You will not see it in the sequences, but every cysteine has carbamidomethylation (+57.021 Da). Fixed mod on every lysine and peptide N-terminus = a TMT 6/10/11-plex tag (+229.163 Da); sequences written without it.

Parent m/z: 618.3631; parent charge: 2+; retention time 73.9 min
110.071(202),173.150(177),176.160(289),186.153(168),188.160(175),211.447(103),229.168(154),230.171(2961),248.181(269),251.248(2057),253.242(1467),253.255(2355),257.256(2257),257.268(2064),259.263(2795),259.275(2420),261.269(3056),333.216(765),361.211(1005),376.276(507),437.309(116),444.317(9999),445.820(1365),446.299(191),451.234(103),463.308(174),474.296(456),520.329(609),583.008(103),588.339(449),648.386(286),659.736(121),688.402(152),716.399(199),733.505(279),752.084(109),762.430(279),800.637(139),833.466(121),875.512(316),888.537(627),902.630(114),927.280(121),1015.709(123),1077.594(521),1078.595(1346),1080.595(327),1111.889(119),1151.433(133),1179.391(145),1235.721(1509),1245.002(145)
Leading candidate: MLNQGSK, probability 90%
Calculated monoisotopic mass: 1234.7109 Da
Precursor mass error: +0.6 ppm
Matched intensity: 21%
Bond coverage: 6 of 6
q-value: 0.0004
Protein: CDP-diacylglycerol--inositol 3-phosphatidyltransferase (MGAL_10B083059, A0A8B6DHL3)
Position in protein: 55-61
Neutral mass: 1234.712 Da
Fragment assignments:
ion	m/z
y1	376.28
y2	463.31
y3	520.33
y4	648.39
y5	762.43
y6	875.51
b1	361.21
b2	474.30
b3	588.34
b4	716.40
a1	333.22
a2	446.30
a4	688.40
precursor	1235.72
intact tag	230.17

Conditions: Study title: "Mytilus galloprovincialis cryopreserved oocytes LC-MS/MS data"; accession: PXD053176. Biological source: Mytilus galloprovincialis. Conditions of this sample: material: oocytes; multiplexed conditions: seawater control, DMSO 1.5 M, ethylene glycol 1.5 M, each cryoprotectant with flash freezing or monitored slow freezing; fraction: 6. The proteins were cleaved with trypsin. MS used: LTQ Orbitrap Elite.